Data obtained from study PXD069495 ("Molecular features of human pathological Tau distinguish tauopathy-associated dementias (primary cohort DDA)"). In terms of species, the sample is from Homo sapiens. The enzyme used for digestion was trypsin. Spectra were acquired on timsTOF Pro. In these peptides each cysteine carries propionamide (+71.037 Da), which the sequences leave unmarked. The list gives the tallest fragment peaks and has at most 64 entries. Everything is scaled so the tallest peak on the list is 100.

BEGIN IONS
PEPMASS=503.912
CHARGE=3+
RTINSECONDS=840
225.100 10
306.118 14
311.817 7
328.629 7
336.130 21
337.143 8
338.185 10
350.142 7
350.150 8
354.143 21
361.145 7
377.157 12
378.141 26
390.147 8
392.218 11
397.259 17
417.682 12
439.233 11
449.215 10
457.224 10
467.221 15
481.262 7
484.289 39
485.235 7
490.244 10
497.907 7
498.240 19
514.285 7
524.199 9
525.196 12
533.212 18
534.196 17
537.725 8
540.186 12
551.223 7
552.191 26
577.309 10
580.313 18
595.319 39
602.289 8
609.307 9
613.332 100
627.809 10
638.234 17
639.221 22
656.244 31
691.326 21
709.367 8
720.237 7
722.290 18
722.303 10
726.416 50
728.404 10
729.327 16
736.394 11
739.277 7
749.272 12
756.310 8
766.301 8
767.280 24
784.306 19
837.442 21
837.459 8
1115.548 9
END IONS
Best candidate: QEHCSQLESHLK (99%)
Modified residues: only the fixed ones; Elemental formula: C62H100N20O22S; Calculated monoisotopic mass: 1508.7042 Da; Matched intensity: 60%; Bonds covered: 7 of 11; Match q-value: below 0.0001; Source protein: Early endosome antigen 1 (EEA1, Q15075); Location: 701-712; Species: Homo sapiens; Observed mass: 1508.714 Da; Order not shown by the fragments: E2-H3, C4-S5, H10-K12
Peak identities: 225.100 = int SH, 328.629 = b5++, 336.130 = int ESH-H2O, 338.185 = int SHL, 354.143 = int ESH, 377.157 = b3-H2O, 378.141 = b3-NH3, 390.147 = int CSQ, 397.259 = y3, 484.289 = y4, 497.907 = precursor-H2O+++, 498.240 = precursor-NH3+++, 552.191 = b4-NH3, 595.319 = y5-H2O, 613.332 = y5, 638.234 = b5-H2O, 639.221 = b5-NH3, 656.244 = b5, 691.326 = y11++, 726.416 = y6, 756.310 = a6, 766.301 = b6-H2O, 767.280 = b6-NH3, 784.306 = b6, 837.442 = y7-NH3, 1115.548 = y9